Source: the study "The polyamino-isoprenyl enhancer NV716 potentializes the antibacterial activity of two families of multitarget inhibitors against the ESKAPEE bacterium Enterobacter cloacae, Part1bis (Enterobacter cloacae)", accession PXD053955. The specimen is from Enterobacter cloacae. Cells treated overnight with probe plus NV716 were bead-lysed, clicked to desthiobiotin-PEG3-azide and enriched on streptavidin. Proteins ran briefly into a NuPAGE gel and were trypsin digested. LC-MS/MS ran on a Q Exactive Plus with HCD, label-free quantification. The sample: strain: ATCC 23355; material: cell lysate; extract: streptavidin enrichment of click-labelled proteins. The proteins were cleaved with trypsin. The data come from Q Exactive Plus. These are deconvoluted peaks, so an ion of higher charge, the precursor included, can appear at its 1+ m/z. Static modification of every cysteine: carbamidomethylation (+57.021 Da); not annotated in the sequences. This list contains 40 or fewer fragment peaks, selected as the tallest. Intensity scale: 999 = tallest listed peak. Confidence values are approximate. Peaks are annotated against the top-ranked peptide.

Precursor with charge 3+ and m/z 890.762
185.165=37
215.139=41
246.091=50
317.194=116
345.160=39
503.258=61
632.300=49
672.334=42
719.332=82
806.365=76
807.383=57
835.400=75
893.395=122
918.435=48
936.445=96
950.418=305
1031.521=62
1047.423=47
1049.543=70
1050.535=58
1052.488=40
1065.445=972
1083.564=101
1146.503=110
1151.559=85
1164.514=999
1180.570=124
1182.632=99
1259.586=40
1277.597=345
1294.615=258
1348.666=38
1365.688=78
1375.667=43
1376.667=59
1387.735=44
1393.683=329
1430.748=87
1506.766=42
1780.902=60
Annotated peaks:
317.194 y3
503.258 y5
632.300 y6
719.332 y7
806.365 y8
893.395 y9
950.418 y10
1065.445 y11
1164.514 y12
1277.597 y13
1376.667 y14
918.435 y18²⁺
672.334 b5
835.400 b6
936.445 b7
1180.570 b9
1294.615 b10
1393.683 b11
1506.766 b12
1146.503 y12-H2O
1259.586 y13-H2O
1031.521 b8-H2O
1375.667 b11-H2O
215.139 a2
1365.688 a11
246.091 internal-MN
345.160 internal-MNV
Potential peptides:
* IEKDWYTLMNVIVN[Deamidated]GSSSEADAAR	99%
PTMs: deamidation on N14
Formula: C115H180N30O41S
Theoretical neutral mass: 2669.2643 Da
Matched intensity: 85%
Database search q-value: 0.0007
Source protein: Stringent starvation protein A (sspA, A0A7H8UFI5)
Species: Enterobacter cloacae
Order not fixed by the main ion series: I1-W5, L8-M9, A20-D21, A22-R24